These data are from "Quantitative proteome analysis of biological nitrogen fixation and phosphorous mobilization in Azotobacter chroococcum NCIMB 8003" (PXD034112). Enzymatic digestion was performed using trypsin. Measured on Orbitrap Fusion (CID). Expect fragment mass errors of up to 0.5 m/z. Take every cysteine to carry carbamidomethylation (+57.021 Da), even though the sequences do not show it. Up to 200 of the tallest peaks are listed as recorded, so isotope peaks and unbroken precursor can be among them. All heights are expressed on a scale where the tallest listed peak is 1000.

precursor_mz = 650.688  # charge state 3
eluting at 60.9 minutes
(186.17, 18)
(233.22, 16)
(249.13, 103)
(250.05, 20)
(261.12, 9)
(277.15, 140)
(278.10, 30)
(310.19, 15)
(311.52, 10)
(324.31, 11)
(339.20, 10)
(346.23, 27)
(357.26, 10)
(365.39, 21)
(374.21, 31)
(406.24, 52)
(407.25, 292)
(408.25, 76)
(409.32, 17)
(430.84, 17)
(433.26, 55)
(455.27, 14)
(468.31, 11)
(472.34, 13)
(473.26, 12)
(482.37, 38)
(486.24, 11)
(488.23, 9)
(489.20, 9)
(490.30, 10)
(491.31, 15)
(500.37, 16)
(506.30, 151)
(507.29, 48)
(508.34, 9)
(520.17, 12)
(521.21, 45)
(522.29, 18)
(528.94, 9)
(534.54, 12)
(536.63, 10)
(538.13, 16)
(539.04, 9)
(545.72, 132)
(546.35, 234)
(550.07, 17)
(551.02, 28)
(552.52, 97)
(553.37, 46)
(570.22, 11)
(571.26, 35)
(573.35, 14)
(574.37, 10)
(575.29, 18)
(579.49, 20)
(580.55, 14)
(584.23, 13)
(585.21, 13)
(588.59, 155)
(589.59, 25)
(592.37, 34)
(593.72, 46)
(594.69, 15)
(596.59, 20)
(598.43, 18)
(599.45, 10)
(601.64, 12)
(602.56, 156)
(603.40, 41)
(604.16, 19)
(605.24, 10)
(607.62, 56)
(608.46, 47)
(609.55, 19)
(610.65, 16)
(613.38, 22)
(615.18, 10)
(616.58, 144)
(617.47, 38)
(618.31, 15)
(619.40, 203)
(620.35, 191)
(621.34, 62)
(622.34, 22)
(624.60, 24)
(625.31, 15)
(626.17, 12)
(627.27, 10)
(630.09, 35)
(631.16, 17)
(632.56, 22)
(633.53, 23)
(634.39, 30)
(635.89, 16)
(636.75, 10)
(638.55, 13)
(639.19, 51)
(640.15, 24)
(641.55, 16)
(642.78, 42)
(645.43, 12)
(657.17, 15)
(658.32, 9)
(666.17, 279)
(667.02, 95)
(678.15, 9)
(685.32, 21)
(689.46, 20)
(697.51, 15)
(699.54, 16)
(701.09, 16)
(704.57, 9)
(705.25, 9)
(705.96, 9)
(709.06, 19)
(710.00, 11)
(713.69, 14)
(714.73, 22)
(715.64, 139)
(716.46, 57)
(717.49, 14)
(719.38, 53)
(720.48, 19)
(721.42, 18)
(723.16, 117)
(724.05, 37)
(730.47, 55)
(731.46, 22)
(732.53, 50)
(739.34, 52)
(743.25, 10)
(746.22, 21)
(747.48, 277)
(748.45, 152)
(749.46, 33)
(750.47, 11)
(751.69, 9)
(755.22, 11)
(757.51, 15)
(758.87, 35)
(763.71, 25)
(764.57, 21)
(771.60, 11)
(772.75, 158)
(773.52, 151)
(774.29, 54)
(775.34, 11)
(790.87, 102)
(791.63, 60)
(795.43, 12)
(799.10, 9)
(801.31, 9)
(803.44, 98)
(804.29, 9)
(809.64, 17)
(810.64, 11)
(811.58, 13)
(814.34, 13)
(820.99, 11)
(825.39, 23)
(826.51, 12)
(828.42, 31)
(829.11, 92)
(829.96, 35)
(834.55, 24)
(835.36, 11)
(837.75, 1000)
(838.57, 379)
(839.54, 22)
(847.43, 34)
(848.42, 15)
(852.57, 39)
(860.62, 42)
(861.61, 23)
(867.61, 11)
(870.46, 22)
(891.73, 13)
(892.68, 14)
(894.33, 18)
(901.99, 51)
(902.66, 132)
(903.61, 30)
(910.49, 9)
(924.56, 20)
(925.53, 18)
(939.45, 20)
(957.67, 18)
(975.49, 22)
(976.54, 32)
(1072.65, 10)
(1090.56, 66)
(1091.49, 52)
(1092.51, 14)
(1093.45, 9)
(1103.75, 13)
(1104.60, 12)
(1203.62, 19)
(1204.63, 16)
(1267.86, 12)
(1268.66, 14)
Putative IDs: {"FEEDVVQKDIQLVPYK": "almost certain, 99%"}
Modified residues: none | Cleavages seen: 12 of 15 | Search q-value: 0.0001 | Observed mass: 1949.042 Da | Order taken from the database: K8-D9, P14-Y15
Interpreted peaks: 837.75 y14++ | 407.25 y3 | 666.17 y11++ or b11++ | 747.48 y6 | 619.40 y5 | 772.75 b13++ or y13++ | 602.56 b10++ | 748.45 y6 isotope | 506.30 y4 | 616.58 y10++ | 277.15 b2 | 715.64 y12++ | 902.66 b15++ | 545.72 b9++ | 723.16 b12++ | 249.13 a2 | 552.52 y9++ | 408.25 y3 isotope | 1090.56 b9 | 730.47 y6-NH3 | 719.38 b6 | 406.24 b3 | 1091.49 b9 isotope | 901.99 y15++ | 507.29 y4 isotope | 521.21 b4 | 860.62 y7 | 847.43 b7 | 861.61 y7 isotope | 731.46 y6-NH3 isotope | 720.48 b6 isotope | 522.29 b4 isotope | 848.42 b7 isotope